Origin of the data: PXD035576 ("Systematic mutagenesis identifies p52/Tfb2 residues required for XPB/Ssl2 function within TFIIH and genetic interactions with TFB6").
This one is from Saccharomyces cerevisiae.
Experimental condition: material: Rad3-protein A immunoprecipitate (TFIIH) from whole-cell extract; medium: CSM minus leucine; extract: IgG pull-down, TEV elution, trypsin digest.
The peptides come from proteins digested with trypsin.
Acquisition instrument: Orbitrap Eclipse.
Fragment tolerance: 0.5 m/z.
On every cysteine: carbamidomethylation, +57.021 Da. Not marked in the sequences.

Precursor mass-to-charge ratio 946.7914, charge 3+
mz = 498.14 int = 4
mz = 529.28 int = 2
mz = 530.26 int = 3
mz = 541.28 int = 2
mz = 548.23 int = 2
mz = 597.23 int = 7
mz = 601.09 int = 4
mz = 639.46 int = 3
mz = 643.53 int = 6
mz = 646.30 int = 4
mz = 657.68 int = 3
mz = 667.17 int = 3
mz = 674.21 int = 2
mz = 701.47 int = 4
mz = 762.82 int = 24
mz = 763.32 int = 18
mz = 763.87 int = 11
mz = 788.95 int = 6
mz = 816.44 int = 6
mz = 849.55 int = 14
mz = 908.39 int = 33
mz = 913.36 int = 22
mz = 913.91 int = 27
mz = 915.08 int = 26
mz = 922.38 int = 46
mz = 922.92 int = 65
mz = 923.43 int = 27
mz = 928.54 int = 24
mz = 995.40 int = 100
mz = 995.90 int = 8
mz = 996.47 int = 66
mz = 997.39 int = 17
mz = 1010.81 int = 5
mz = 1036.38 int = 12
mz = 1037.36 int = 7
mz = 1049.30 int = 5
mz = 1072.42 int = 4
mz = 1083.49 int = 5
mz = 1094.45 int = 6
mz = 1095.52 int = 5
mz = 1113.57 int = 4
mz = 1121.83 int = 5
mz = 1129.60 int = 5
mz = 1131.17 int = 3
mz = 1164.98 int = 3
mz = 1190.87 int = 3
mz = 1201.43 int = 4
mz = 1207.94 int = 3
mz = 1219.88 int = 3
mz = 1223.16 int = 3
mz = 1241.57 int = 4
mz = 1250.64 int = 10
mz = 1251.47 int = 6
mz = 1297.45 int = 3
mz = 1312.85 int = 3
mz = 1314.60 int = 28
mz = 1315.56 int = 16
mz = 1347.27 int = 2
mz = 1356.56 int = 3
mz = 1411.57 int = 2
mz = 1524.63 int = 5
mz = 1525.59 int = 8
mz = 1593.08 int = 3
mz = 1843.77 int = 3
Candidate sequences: {"DKALLQDTNSDIPADFVPDSVSGMFR": 0.90}
Mods: none; Chemical formula: C123H192N32O43S; Matched intensity: 43%; Backbone bonds with an ion: 11 of 25; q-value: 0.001; Stretches of unproven order: K2-L5, Q6-D11, P18-V21, G23-R26
Peak labels: 541.28 -> b5 | 597.23 -> y5 | 762.82 -> y14++ | 908.39 -> y25+++ | 913.36 -> b17-H2O++ | 922.92 -> b17++ | 995.40 -> y9 | 1094.45 -> y10 | 1095.52 -> y10 13C | 1164.98 -> b22++ | 1201.43 -> b11 | 1241.57 -> y11 | 1314.60 -> b12 | 1315.56 -> b12 13C | 1356.56 -> y12 | 1411.57 -> b13 | 1524.63 -> y14 | 1843.77 -> b17